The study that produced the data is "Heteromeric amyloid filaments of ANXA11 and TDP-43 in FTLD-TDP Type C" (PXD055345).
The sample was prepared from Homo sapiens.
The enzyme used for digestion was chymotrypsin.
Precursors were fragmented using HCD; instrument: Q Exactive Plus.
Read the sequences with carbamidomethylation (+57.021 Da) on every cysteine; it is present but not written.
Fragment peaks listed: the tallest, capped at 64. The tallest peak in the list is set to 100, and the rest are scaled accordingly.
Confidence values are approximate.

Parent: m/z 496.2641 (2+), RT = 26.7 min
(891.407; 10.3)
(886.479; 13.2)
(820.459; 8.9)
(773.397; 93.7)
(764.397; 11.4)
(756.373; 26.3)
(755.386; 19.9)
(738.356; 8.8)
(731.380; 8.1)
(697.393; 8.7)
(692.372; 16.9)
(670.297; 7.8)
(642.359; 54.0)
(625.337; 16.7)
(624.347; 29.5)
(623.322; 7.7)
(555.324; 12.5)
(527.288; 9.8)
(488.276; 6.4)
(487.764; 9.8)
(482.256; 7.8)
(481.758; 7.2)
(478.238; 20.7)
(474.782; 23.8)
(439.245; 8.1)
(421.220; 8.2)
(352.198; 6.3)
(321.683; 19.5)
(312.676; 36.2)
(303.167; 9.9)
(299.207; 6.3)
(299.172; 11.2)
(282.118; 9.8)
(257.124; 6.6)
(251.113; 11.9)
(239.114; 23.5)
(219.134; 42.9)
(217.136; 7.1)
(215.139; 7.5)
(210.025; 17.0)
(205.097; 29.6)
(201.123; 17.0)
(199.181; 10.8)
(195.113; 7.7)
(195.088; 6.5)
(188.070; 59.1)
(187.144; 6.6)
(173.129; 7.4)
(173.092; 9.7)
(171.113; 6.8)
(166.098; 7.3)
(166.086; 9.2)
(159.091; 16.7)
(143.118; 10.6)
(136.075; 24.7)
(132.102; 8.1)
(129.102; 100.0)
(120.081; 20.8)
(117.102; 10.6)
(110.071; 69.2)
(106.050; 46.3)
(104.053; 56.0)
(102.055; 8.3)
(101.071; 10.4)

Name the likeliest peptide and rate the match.
1. KAVQQSMLS 99%

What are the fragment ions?
106.050 [y1] | 219.134 [y2] | 299.207 [b3] | 555.324 [b5] | 642.359 [b6] | 321.683 [b6²⁺] | 773.397 [b7] | 886.479 [b8] | 201.123 [y2-H2O] | 624.347 [b6-H2O] | 625.337 [b6-NH3] | 312.676 [b6-H2O²⁺] | 755.386 [b7-H2O] | 756.373 [b7-NH3] | 299.172 [int AVQ] | 101.071 [immonium Q] | 104.053 [immonium M]

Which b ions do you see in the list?
b3, b5, b6, b7 and b8.